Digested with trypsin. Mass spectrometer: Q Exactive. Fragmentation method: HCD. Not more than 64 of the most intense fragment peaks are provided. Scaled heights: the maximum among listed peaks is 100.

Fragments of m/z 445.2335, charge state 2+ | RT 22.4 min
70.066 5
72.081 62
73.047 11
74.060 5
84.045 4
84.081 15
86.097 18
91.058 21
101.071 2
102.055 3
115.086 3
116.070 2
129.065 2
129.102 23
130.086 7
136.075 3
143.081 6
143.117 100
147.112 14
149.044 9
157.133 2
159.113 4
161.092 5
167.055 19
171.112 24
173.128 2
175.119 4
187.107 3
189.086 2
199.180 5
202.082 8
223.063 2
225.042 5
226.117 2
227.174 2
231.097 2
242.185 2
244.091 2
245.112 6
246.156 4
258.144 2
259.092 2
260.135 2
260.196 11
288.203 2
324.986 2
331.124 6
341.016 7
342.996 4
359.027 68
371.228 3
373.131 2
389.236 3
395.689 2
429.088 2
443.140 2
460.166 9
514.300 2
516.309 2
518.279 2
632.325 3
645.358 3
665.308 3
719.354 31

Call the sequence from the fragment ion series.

Given a precursor m/z of 445.2335 and a charge of 2+, the neutral mass equals 888.452 Da.

y ions: C-terminus first, starting mass water plus a proton (19.018):
y1 147.112: +128.094 = K
y2 260.196: +113.084 = L/I
y3 389.236: +129.040 = E
y4 518.279: +129.043 = E
y5 632.325: +114.046 = N
y6 719.354: +87.029 = S
From: last y ion; to: whole peptide (MH+); difference: 170.11 = a gap, perhaps A + V, or G + L/I

Stepping through the b ions from the N-terminus, beginning from a proton (1.007):
b2 171.112: +170.105 = a gap, perhaps A + V, or G + L/I
b3 258.144: +87.032 = S

These singly charged ions give only part of the sequence: (170.105 Da)SNEELK. L is written for L/I.

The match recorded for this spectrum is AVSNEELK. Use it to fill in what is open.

- AV: calculated 170.106, observed 170.105
Its calculated mass is 888.455 Da, and the precursor gives 888.452.

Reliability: 0.99
Peaks accounted for:
72.08	imm. V
84.05	imm. E-H2O
84.08	imm. K-NH3
86.10	imm. L/I
102.06	imm. E
129.10	y1-H2O
130.09	y1-NH3
143.12	a2
147.11	y1
159.11	internal VS-CO
171.11	b2
187.11	internal VS
202.08	internal SN
231.10	internal EE-CO
242.19	y2-H2O
244.09	internal NE
258.14	b3
259.09	internal EE
260.20	y2
331.12	internal SNE
371.23	y3-H2O
373.13	internal NEE
389.24	y3
460.17	internal SNEE
518.28	y4
632.33	y5
719.35	y6